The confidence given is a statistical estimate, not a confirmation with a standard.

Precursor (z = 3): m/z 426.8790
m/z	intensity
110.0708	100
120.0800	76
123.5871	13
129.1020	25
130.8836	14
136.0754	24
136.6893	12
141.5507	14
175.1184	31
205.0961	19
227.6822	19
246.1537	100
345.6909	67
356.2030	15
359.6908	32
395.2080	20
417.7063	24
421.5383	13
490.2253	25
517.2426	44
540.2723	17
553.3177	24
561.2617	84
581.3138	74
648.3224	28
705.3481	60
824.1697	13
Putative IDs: {"AQRPGAHAEDAR": "near certain, 99%"}
Elemental formula: C51H83N21O18; Precursor mass error: -5.7 ppm; Share of listed intensity explained: 57%; Cleavages seen: 7 of 11; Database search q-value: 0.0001; Protein match: Tyrosine-protein phosphatase non-receptor type 18 (PTPN18, Q99952); Location: 396-407; Neutral mass: 1277.615 Da; Stretches of unproven order: A1-Q2, P4-A6, E9-D10
Ion assignments: 246.1537 -> y2, 110.0708 -> immonium H, 561.2617 -> y5, 581.3138 -> b6, 517.2426 -> b10++, 359.6908 -> b7++, 175.1184 -> y1, 490.2253 -> y4, 553.3177 -> a6, 395.2080 -> b8++, 540.2723 -> y10++, 356.2030 -> b3

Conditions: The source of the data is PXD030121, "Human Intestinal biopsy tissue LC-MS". The sample was sourced from Homo sapiens. The sample: material: colon biopsy tissue; clinical group: severe ulcerative colitis; treatment: none (no infliximab history). The proteins underwent trypsin digestion. Recorded with HCD fragmentation (instrument: Orbitrap Exploris 480).